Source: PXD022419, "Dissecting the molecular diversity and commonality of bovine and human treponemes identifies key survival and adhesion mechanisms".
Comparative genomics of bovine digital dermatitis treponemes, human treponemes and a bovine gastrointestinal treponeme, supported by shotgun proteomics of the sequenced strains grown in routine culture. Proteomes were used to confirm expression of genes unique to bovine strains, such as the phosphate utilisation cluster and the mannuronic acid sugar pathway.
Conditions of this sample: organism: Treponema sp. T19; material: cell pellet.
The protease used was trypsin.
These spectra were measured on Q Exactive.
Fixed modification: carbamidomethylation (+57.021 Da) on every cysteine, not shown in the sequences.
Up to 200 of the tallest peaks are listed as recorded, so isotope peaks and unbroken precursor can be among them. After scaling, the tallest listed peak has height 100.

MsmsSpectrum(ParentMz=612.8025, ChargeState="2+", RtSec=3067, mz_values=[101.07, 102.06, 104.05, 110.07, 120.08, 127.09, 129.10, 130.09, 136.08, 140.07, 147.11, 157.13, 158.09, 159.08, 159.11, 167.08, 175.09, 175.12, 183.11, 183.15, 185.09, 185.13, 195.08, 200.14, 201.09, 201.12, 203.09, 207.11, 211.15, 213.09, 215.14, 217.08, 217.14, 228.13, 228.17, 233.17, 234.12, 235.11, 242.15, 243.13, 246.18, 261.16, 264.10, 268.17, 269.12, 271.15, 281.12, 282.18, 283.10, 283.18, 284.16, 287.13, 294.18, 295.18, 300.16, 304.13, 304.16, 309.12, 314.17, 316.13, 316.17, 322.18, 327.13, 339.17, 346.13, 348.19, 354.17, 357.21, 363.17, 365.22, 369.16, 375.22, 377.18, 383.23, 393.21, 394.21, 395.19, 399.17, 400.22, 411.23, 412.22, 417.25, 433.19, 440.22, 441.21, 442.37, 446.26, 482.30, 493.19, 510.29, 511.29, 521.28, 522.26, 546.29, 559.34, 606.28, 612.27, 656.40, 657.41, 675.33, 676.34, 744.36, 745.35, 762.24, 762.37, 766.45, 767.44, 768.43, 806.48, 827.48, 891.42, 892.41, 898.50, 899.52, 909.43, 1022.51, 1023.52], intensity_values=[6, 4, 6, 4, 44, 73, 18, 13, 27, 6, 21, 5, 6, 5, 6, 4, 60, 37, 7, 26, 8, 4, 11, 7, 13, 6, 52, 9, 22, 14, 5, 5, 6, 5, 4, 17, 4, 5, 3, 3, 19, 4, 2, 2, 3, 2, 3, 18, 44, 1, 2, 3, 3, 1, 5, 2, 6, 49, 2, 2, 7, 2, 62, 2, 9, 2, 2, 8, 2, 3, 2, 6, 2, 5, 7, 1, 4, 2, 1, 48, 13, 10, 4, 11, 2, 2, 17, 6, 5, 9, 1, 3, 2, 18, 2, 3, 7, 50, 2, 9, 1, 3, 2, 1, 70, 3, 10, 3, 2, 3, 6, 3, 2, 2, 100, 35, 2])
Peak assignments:
- y1, 175.12
- y2, 304.16
- y3, 417.25
- y4, 546.29
- y5, 675.33
- y6, 762.37
- y7, 909.43
- y8, 1022.51
- b2, 203.09
- b3, 316.17
- y1-NH3, 158.09
- y2-NH3, 287.13
- y3-NH3, 400.22
- y6-H2O, 744.36
- y6-NH3, 745.35
- y7-H2O, 891.42
- y7-NH3, 892.41
- a2, 175.09
- internal-SEE, 346.13
- internal-IFS, 348.19
- internal-FSEE, 493.19
- Imm-E, 102.06
- Imm-M, 104.05
- Imm-F, 120.08
- y5 M+1, 676.34
- y8 M+1, 1023.52
Interpretation: AMIFSEEIER
Confidence: 99%
Other possibilities: none
Mods: none | Chemical formula: C53H85N13O18S | Precursor mass error: +3.9 ppm